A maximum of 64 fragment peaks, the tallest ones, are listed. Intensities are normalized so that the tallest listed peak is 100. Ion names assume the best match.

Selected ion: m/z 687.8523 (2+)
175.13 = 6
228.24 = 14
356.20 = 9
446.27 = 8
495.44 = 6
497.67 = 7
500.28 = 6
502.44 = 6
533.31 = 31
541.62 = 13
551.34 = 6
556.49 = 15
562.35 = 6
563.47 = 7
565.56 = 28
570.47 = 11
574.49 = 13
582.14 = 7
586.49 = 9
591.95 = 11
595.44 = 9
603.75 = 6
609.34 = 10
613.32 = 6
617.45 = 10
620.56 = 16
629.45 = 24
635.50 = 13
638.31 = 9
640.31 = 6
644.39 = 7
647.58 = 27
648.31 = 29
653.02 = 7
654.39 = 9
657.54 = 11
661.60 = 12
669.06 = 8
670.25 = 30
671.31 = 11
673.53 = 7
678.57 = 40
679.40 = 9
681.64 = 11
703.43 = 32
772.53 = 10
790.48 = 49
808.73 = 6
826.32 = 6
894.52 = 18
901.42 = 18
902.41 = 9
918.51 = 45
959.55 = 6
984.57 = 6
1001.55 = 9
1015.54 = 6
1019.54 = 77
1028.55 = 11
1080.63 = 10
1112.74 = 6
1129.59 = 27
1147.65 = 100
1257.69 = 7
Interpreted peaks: 175.13 [y1], 446.27 [y4], 533.31 [y5], 703.43 [y7], 790.48 [y8], 918.51 [y9], 1019.54 [y10], 1147.65 [y11], 574.49 [y11^2+], 638.31 [y12^2+], 228.24 [b2], 356.20 [b3], 772.53 [y8-H2O], 1001.55 [y10-H2O], 1129.59 [y11-H2O], 1257.69 [y12-H2O], 654.39 [b6-H2O], 644.39 [a6], 629.45 [y6-NH3 or y12-H2O^2+], 901.42 [y9-NH3 or a9], 678.57 [precursor-H2O^2+]
Putative IDs:
1. VQQTQSGISAAER	99%
Modified residues: none
Chemical formula: C55H95N19O22
Theoretical neutral mass: 1373.6899 Da
Precursor mass error: +0.1 ppm
Intensity explained: 54%
Bonds covered: 9 of 12
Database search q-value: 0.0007
Precursor neutral mass: 1373.690 Da

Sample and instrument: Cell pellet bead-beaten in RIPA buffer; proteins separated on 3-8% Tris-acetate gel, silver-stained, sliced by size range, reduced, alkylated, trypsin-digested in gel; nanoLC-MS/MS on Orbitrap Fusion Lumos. Recorded for this sample: run type: fraction series; organism: Candidatus Nanohaloarchaeum antarcticus with Halorubrum lacusprofundi (enrichment co-culture); material: cells (whole cell protein extract); extract: SDS-PAGE gel slice, in-gel trypsin digest; fraction: gel slice 52-95 kDa. Peptides were generated by digestion with trypsin. The instrument was Orbitrap Fusion Lumos. Fragments were measured at unit resolution, so match them within 0.5 m/z.